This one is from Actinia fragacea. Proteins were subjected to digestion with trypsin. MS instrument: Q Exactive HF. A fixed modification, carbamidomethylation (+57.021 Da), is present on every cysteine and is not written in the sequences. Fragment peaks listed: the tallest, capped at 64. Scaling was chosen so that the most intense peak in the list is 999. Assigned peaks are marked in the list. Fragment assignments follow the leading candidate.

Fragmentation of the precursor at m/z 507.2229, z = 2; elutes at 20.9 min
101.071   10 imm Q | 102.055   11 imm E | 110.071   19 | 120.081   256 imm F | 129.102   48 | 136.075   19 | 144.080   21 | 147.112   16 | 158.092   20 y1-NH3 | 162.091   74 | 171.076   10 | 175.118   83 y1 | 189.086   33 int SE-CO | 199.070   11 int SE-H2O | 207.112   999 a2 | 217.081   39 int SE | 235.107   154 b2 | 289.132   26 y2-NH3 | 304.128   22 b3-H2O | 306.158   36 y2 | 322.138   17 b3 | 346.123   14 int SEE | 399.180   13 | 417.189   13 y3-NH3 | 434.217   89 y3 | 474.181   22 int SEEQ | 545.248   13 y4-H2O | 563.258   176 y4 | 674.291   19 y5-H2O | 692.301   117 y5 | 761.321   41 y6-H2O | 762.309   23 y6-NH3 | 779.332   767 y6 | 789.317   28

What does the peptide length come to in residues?
Peptide length = 8 residues.

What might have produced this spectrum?
SFSEEQMR, 0.99